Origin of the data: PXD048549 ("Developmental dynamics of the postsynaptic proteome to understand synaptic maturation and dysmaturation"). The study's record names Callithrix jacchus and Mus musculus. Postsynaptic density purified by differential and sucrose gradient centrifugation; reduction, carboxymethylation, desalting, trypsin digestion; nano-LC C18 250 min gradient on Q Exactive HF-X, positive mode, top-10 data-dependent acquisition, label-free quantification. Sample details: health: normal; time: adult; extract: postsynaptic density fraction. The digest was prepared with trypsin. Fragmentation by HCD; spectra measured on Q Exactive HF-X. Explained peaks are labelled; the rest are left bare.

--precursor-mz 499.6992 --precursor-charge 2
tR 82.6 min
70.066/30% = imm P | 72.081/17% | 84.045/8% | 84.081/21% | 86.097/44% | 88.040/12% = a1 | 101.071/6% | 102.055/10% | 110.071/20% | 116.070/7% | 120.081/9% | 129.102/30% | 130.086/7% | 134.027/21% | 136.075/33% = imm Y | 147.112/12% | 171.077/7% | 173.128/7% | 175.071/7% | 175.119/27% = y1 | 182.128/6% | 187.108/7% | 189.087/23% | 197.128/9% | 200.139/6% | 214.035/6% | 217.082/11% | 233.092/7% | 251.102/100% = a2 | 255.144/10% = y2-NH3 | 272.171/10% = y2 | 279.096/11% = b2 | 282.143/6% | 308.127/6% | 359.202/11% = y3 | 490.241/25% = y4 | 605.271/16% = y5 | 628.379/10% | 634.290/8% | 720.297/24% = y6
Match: DYDDMSPR
ID confidence: confident, 99%
Modifications: none | Error: +2.7 ppm | Matched intensity: 48% | Cleavages seen: 6 of 7 | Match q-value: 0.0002 | Order not shown by the fragments: D1-Y2